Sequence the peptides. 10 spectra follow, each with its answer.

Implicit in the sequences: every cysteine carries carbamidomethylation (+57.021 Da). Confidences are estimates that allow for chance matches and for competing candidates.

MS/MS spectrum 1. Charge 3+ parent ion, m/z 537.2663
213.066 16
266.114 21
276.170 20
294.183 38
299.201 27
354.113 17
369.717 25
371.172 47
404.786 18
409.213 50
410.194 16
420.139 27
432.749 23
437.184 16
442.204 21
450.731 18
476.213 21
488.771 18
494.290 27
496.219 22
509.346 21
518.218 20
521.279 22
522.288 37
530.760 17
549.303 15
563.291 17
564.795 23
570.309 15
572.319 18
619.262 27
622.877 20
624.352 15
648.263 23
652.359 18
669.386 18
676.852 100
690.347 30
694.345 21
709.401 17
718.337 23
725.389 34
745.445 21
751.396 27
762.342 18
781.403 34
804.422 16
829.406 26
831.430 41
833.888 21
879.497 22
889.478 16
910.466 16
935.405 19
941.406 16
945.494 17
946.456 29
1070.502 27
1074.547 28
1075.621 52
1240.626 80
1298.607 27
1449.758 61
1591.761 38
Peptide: CPIGKLCCVLDFK
Chance of being right: 0.99
Theoretical neutral mass: 1608.7826 Da
Precursor error: -3.4 ppm
Protein's organism: Mus musculus
Peaks accounted for: y2-18 at 276.17; y2 at 294.18; b3 at 371.17; y3 at 409.21; int. CCV at 420.14; int. PIGKL at 509.35; y4 at 522.29; b6-17 at 652.36; b6 at 669.39; y11(2+) at 676.85; y12(2+) at 725.39; y6 at 781.40; b7 at 829.41; y7 at 941.41; b9-18 at 1070.50; b11-18 at 1298.61; y12 at 1449.76

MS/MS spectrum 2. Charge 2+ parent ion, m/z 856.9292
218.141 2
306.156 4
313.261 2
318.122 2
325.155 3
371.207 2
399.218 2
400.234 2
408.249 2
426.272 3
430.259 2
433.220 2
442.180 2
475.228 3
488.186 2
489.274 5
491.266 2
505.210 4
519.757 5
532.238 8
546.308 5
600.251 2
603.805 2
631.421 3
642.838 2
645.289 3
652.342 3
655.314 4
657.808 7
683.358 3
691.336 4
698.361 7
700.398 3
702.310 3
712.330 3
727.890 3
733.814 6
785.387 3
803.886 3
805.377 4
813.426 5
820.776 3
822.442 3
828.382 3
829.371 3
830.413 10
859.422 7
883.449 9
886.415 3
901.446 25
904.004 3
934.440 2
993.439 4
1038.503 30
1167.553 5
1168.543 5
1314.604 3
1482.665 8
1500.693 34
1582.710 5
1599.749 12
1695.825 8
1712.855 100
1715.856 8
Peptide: LVWFEHAGQIQNDR
Chance of being right: 0.99
Theoretical neutral mass: 1711.8431 Da
Precursor error: +0.5 ppm
Protein's organism: Mus musculus
Peaks accounted for: b7-18(2+) at 433.22; y9(2+) at 519.76; y4 at 532.24; b4 at 546.31; int. WFEH at 600.25; y11(2+) at 657.81; y7 at 830.41; b7 at 883.45; y8 at 901.45; y9 at 1038.50; y10 at 1167.55; y11 at 1314.60; y12-18 at 1482.67; y12 at 1500.69; y13-17 at 1582.71; y13 at 1599.75; parent at 1712.86

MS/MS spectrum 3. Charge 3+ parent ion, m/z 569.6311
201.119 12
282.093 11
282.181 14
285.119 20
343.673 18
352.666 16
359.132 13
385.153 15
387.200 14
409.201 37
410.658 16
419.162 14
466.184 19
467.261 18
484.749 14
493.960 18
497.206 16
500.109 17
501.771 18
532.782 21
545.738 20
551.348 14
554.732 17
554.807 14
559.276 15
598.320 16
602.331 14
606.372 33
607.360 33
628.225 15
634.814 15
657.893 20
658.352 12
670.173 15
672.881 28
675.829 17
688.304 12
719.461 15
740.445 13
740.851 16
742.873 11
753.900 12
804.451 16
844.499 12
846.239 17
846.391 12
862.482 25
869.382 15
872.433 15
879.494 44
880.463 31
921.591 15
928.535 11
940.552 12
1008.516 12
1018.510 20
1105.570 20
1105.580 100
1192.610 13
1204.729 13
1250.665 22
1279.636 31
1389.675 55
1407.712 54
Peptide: LSVQSSPECIVGKFR
Chance of being right: 0.99
Theoretical neutral mass: 1705.8821 Da
Precursor error: -6.2 ppm
Protein's organism: Mus musculus
Peaks accounted for: b3-18 at 282.18; y5 at 606.37; y6 at 719.46; y13(2+) at 753.90; y7 at 879.49; y8 at 1008.52; y9 at 1105.58; y10 at 1192.61; y11 at 1279.64; y12-18 at 1389.68; y12 at 1407.71

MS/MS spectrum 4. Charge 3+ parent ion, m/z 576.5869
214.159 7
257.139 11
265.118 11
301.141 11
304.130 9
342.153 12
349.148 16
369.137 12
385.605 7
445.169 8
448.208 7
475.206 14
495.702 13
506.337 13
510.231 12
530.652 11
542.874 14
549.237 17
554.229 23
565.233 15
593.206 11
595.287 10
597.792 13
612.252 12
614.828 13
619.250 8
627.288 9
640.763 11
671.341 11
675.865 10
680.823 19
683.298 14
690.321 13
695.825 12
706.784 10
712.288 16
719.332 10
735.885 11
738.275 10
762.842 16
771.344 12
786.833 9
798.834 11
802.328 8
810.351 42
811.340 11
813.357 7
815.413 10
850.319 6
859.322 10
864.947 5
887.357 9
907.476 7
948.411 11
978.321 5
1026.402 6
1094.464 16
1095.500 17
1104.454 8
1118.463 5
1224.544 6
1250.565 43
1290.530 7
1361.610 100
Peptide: GEYQGVFHCAMETAK
Chance of being right: 0.90
Theoretical neutral mass: 1726.7443 Da
Precursor error: -3.2 ppm
Protein's organism: Mus musculus
Peaks accounted for: int. YQG at 349.15; int. HCA at 369.14; b11(2+) at 640.76; y12-18(2+) at 680.82; y13-17(2+) at 762.84; y13(2+) at 771.34; y7 at 810.35; y9 at 1094.46; y11 at 1250.57; y12-17 at 1361.61

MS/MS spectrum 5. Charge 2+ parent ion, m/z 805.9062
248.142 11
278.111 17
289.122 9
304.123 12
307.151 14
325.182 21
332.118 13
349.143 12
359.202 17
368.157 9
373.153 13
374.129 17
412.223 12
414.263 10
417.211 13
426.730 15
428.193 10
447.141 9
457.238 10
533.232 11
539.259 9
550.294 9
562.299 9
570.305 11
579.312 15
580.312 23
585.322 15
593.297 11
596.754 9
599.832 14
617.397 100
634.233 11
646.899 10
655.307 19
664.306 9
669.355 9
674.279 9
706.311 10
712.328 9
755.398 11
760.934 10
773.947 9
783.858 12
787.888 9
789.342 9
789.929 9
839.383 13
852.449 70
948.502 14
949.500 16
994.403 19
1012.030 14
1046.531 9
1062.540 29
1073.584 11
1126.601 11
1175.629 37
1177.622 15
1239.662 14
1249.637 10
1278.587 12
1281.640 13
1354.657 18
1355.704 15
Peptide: ANYSLNTDDPLIFK
Chance of being right: 0.90
Theoretical neutral mass: 1609.7988 Da
Precursor error: -0.6 ppm
Protein's organism: Mus musculus
Peaks accounted for: b3-17 at 332.12; b3 at 349.14; y10-18(2+) at 579.31; y5 at 617.40; y8 at 948.50; y8 M+1 at 949.50; b9 at 994.40; y9 at 1062.54; y10 at 1175.63

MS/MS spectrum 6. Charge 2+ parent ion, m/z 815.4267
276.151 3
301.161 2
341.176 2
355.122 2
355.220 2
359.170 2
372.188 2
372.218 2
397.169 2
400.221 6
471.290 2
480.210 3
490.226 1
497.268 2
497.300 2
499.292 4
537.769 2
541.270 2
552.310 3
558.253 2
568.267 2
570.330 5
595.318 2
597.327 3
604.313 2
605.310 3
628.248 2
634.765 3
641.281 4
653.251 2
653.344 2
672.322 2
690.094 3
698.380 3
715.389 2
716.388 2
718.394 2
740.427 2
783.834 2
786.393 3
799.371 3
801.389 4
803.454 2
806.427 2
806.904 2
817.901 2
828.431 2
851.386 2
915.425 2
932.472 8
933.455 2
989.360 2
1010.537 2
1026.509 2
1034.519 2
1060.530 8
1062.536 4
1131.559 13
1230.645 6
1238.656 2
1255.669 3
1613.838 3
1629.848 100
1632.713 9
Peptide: GKDVVAQESLLDGGNK
Chance of being right: 0.90
Theoretical neutral mass: 1628.8370 Da
Precursor error: +1.2 ppm
Protein's organism: Mus musculus
Peaks accounted for: b4 at 400.22; y5 at 490.23; b5 at 499.29; b6-18 at 552.31; b6 at 570.33; b7 at 698.38; y7 at 716.39; y8-17 at 786.39; parent-18(2+) at 806.43; parent-17(2+) at 806.90; y9-17 at 915.43; y9 at 932.47; y10 at 1060.53; y11 at 1131.56; y12 at 1230.65; b12 at 1255.67; parent at 1629.85

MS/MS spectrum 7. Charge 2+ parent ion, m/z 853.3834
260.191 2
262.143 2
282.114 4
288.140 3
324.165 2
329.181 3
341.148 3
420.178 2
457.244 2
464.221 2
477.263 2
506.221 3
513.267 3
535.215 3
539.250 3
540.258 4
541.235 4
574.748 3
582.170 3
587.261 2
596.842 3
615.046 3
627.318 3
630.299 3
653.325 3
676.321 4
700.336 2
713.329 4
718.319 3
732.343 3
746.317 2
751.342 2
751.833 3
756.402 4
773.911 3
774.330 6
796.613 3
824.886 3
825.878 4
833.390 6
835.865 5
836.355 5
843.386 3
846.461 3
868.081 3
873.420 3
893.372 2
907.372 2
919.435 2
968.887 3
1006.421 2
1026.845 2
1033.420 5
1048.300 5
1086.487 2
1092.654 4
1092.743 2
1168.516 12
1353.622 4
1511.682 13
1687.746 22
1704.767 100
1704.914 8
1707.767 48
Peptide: GHSASVHSFAFSNDSR
Chance of being right: 0.90
Theoretical neutral mass: 1704.7604 Da
Precursor error: -4.8 ppm
Protein's organism: Mus musculus
Peaks accounted for: b3 at 282.11; b6 at 539.25; b7 at 676.32; y15(2+) at 824.89; y12 at 1353.62; y14 at 1511.68

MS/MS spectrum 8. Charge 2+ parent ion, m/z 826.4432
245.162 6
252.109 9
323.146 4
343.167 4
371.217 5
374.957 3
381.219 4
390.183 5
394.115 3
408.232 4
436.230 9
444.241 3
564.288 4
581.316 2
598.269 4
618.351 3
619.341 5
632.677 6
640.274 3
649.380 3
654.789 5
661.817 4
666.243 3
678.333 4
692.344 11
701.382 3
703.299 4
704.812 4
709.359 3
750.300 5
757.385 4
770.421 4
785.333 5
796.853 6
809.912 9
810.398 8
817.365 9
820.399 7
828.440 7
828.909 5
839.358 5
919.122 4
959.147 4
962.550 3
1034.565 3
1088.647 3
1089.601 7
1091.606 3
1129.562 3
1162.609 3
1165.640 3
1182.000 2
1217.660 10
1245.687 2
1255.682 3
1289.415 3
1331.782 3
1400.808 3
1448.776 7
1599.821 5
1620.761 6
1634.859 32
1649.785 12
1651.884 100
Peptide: NHALQQQLTQLTEK
Chance of being right: 0.90
Theoretical neutral mass: 1650.8689 Da
Precursor error: +1.8 ppm
Protein's organism: Mus musculus
Peaks accounted for: b2 at 252.11; b3 at 323.15; y7-17(2+) at 408.23; b4 at 436.23; b5 at 564.29; y5 at 618.35; b6 at 692.34; y6-18 at 701.38; b7 at 820.40; b10 at 1162.61; parent at 1651.88

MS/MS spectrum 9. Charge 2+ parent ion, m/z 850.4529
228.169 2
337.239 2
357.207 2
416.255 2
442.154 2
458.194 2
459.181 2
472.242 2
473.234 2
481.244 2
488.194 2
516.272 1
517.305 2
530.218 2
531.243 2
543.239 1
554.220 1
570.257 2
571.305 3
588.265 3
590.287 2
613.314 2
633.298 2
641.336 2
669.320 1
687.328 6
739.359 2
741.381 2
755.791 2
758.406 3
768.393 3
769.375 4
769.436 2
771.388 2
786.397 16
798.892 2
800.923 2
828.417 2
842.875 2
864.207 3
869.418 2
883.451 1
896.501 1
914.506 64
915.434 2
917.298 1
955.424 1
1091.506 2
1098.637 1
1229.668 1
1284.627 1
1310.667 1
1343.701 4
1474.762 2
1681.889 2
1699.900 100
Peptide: VKEDSQVPATQTLQR
Chance of being right: 0.99
Theoretical neutral mass: 1698.8901 Da
Precursor error: +0.7 ppm
Protein's organism: Mus musculus
Peaks accounted for: b2 at 228.17; b3 at 357.21; y3 at 416.26; b4 at 472.24; y4 at 517.31; b6-18 at 669.32; b6 at 687.33; a7 at 758.41; b7-18 at 768.39; b7-17 at 769.38; b7 at 786.40; y14(2+) at 800.92; b8 at 883.45; y8-18 at 896.50; y8 at 914.51; b12 at 1284.63; y12 at 1343.70; parent at 1699.90

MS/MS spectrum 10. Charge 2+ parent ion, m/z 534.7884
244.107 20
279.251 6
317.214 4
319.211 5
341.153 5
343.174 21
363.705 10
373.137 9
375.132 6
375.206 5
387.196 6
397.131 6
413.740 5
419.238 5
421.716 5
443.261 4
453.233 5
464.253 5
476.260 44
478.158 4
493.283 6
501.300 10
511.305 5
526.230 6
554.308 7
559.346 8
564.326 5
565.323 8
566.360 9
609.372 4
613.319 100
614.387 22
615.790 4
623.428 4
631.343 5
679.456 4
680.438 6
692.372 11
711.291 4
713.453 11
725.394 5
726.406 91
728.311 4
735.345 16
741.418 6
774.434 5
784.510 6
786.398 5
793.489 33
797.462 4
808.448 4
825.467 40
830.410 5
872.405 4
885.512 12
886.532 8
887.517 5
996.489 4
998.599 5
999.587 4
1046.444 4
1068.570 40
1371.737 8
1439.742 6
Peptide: GWVLHGFPR
Chance of being right: 0.99
Theoretical neutral mass: 1067.5665 Da
Precursor error: -4.0 ppm
Protein's organism: Mus musculus
Peaks accounted for: b2 at 244.11; b3 at 343.17; y6(2+) at 363.71; y3 at 419.24; y4 at 476.26; y5 at 613.32; y6 at 726.41; y7-17 at 808.45; y7 at 825.47; parent at 1068.57

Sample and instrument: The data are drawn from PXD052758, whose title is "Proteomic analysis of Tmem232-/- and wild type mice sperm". The sample is from Mus musculus. Protein cleavage by trypsin. Tandem mass spectra were obtained on timsTOF Pro. The peak lists were processed by MaxQuant, which moves fragments of known charge to their 1+ m/z.